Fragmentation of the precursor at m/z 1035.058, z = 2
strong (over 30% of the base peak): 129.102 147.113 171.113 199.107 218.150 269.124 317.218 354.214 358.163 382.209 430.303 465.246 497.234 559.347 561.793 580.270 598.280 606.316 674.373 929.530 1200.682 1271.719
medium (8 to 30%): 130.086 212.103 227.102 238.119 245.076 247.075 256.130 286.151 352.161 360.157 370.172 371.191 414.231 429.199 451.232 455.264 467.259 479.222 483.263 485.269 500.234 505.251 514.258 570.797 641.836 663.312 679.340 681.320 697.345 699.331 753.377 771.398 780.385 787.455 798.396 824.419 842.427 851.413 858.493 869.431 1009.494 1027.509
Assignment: TPGGGLDTVAGTIAALDEIVAK
Estimated probability: 0.98
Competing matches: nothing close
Mods: none
Elemental formula: C90H153N23O32
Monoisotopic mass: 2068.1052 Da
Explained intensity: 68%
Backbone bonds with an ion: 17 of 21
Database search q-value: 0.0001
Source protein: Protein disulfide-isomerase erp38 (erp38, Q92249)
Position in protein: 255-276
Species: Neurospora crassa
Neutral mass: 2068.101 Da
Order not fixed by the main ion series: T1-P2, L6-D7, G11-T12
Fragment matches: 129.102 = y_1-H2O; 130.086 = y_1-NH3; 147.113 = y_1; 171.113 = a_2; 199.107 = b_2; 212.103 = internal PGG; 218.150 = y_2; 238.119 = b_3-H2O; 245.076 = internal DE; 256.130 = b_3; 269.124 = internal PGGG; 317.218 = y_3; 352.161 = b_5-H2O; 358.163 = internal LDE; 370.172 = b_5; 371.191 = internal AALD; 382.209 = internal PGGGL; 429.199 = internal ALDE; 430.303 = y_4; 465.246 = b_6-H2O; 497.234 = internal PGGGLD; 559.347 = y_5; 580.270 = b_7-H2O; 598.280 = b_7; 674.373 = y_6; 681.320 = b_8-H2O; 699.331 = b_8; 780.385 = b_9-H2O; 787.455 = y_7; 798.396 = b_9; 858.493 = y_8; 869.431 = b_10; 929.530 = y_9; 1009.494 = b_12-H2O; 1027.509 = b_12; 1200.682 = y_12; 1271.719 = y_13

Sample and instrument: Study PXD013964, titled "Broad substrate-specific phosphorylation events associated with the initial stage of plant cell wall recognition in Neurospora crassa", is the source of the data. Sample source (organism): Neurospora crassa. Recorded for this sample: strain: FGSC 2489; genotype: wild type; medium: Vogel's salts, pre-grown on 2% sucrose; treatment: glucomannodextrins; dose: 2 mM; time: 2 minute. Digestion: trypsin. Source instrument: Q Exactive.